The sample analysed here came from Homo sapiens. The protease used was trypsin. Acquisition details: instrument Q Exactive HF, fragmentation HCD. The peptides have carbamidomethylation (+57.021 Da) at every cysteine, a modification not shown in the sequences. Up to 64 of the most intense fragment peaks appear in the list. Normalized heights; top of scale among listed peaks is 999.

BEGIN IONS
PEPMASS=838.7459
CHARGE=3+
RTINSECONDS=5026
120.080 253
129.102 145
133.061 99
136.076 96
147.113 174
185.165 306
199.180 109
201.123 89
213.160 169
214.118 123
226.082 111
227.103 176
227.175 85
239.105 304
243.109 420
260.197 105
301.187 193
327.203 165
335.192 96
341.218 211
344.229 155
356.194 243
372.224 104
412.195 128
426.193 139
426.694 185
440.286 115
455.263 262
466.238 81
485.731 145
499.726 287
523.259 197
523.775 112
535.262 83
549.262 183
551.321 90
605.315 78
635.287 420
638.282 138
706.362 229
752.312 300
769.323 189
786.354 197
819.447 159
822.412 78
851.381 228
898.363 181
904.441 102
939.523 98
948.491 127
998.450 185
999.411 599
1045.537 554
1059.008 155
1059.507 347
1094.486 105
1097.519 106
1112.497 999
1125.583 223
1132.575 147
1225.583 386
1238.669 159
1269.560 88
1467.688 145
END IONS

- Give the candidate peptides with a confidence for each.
  SQDHFHVFVGDLSPEITTEDIK (0.99)

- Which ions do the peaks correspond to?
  [(120.080, "immonium F"), (129.102, "y1-18"), (147.113, "y1"), (226.082, "b4-17^2"), (260.197, "y2"), (426.193, "b7^2"), (466.238, "y8-17^2"), (499.726, "b8^2"), (549.262, "b9^2"), (605.315, "y5"), (635.287, "b11^2"), (706.362, "y6"), (752.312, "b6"), (819.447, "y7"), (851.381, "b7"), (948.491, "y8"), (998.450, "b8"), (1045.537, "y9"), (1097.519, "b9"), (1132.575, "y10"), (1269.560, "b11")]

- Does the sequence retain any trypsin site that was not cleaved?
  No site was missed.

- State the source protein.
  Cytotoxic granule associated RNA binding protein TIA1 (TIA1, P31483), residues 102 to 123.

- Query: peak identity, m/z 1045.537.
  m/z 1045.537 is y9: the last 9 residues (PEITTEDIK), charge 1+.